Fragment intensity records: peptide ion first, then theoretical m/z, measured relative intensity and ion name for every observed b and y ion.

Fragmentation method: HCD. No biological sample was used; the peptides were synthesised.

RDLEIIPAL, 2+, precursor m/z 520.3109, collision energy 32
MZ=132.102|INT=600 y1
MZ=203.139|INT=600 y2
MZ=300.192|INT=6899 y3
MZ=370.719|INT=100 b6++
MZ=413.276|INT=200 y4
MZ=514.262|INT=2100 b4
MZ=627.346|INT=5400 b5
MZ=740.430|INT=10000 b6
MZ=908.520|INT=1000 b8

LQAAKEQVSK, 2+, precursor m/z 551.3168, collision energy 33
MZ=147.113|INT=2200 y1
MZ=234.145|INT=2900 y2
MZ=242.150|INT=5000 b2
MZ=313.187|INT=2100 b3
MZ=333.213|INT=300 y3
MZ=384.224|INT=400 b4
MZ=395.227|INT=300 y7++
MZ=430.745|INT=1300 y8++
MZ=461.272|INT=800 y4
MZ=478.264|INT=400 b9++
MZ=494.775|INT=2000 y9++
MZ=590.314|INT=1600 y5
MZ=718.409|INT=1899 y6
MZ=769.420|INT=500 b7
MZ=789.446|INT=3101 y7
MZ=860.484|INT=10000 y8
MZ=868.489|INT=500 b8
MZ=988.542|INT=500 y9

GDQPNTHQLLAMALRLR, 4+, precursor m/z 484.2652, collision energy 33
MZ=173.056|INT=4800 b2
MZ=175.119|INT=3000 y1
MZ=288.203|INT=400 y2
MZ=301.114|INT=500 b3
MZ=314.716|INT=200 y5++
MZ=380.237|INT=700 y6++
MZ=415.755|INT=4099 y7++
MZ=441.268|INT=3401 y11+++
MZ=472.297|INT=5698 y8++
MZ=474.950|INT=2000 y12+++
MZ=512.965|INT=2800 y13+++
MZ=528.839|INT=5898 y9++
MZ=545.315|INT=8198 y14+++
MZ=592.868|INT=10000 y10++
MZ=628.425|INT=300 y5
MZ=661.398|INT=6499 y11++
MZ=711.922|INT=6899 y12++
MZ=759.466|INT=400 y6
MZ=768.943|INT=5400 y13++
MZ=830.503|INT=1100 y7
MZ=1056.671|INT=400 y9

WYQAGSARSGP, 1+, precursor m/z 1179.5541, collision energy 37
MZ=116.071|INT=1600 y1
MZ=350.150|INT=10000 b2
MZ=416.225|INT=4299 y4
MZ=478.208|INT=9600 b3
MZ=487.262|INT=2700 y5
MZ=549.246|INT=2700 b4
MZ=631.316|INT=1801 y7
MZ=702.353|INT=2400 y8
MZ=830.411|INT=2500 y9
MZ=920.437|INT=5498 b8
MZ=1064.491|INT=2400 b10

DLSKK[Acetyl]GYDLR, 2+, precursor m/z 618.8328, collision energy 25
MZ=175.119|INT=600 y1
MZ=229.118|INT=700 b2
MZ=288.203|INT=10000 y2
MZ=316.150|INT=500 b3
MZ=403.230|INT=400 y3
MZ=444.245|INT=500 b4
MZ=461.261|INT=1500 y7++
MZ=504.777|INT=4500 y8++
MZ=561.319|INT=2800 y9++
MZ=566.293|INT=400 y4
MZ=614.351|INT=1700 b5
MZ=623.315|INT=3301 y5
MZ=793.420|INT=3601 y6
MZ=834.436|INT=500 b7
MZ=921.515|INT=700 y7
MZ=949.463|INT=7500 b8
MZ=1008.547|INT=1500 y8
MZ=1062.547|INT=200 b9